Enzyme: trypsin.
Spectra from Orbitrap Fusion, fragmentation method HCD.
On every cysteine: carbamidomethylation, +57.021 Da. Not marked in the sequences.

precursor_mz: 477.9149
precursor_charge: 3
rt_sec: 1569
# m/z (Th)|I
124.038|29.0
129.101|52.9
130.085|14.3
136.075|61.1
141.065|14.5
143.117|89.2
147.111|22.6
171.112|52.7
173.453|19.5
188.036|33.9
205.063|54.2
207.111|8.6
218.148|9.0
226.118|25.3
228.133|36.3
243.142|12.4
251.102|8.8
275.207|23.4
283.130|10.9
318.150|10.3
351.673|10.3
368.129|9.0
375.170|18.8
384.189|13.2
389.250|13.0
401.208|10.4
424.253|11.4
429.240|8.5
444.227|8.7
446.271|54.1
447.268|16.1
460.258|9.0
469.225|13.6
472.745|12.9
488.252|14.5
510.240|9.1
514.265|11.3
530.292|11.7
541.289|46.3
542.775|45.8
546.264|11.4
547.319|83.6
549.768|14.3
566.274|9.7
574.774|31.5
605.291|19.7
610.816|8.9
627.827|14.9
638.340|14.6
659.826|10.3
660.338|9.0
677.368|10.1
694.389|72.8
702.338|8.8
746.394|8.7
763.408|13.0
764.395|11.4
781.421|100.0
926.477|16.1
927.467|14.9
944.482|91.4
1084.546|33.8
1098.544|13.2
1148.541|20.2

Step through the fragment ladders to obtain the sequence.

For the precursor at m/z 477.9149 in charge state 3+, the neutral mass is 1430.723 Da.

Starting from water plus a proton (19.018), the y series reads from the C-terminus:
y1 147.111: +128.093 = K
y2 275.207: +128.096 = K
y3 389.250: +114.043 = N
y4 446.271: +57.021 = G
y5 547.319: +101.048 = T
y6 694.389: +147.070 = F
y7 781.421: +87.032 = S
y8 944.482: +163.061 = Y
y10 1148.541: +204.059 = a gap that may be G + M(+15.99) (this step gives no order)
End of the y ladder to MH+: 283.19 = a gap, not read here

b ladder, read from the N-terminal end, beginning with a proton (1.007):
b2 171.112: +170.105 = a gap that may be A + V, or G + L/I (this step gives no order)
b? 488.252: +317.140 = a gap, not read here

Across the two ladders, b 171.112 to the complement of y 1148.541: 113.08 = L/I

These steps get as far as [170.105 Da]L[204.059 Da]YSFTGNKK, leaving the gaps open. Read L as L or I.

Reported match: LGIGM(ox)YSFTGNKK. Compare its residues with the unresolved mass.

- LG: calculated 170.106, observed 170.105
- GM(ox): calculated 204.057, observed 204.059
Peptide mass: 1430.723 Da (calculated).

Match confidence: 0.99
Labelled peaks: y7 (781.421), y8 (944.482), a2 (143.117), y5 (547.319), y6 (694.389), imm(Y) (136.075), int(GM(ox)) (205.063), y4 (446.271), y1-H2O (129.101), b2 (171.112), y10-CH4SO^2 (542.775), int(GIG) (228.133), y10-CH4SO (1084.546), y10^2 (574.774), y2 (275.207), y1 (147.111), y10 (1148.541), int(GIGM(ox)) (375.170), y8-H2O (926.477), y12-CH4SO^2 (627.827), y8-NH3 (927.467), b5 (488.252), y1-NH3 (130.085), y7-H2O (763.408), y3 (389.250), y8^2 (472.745), int(NK) (243.142), y5-NH3 (530.292), b5-CH4SO (424.253), y7-NH3 (764.395), y9^2 (546.264), y9-CH4SO^2 (514.265), int(IGM(ox)) (318.150), y12^2 (659.826), y6-NH3 (677.368), int(GM(ox)Y) (368.129), a5 (460.258), int(YS) (251.102), y4-NH3 (429.240)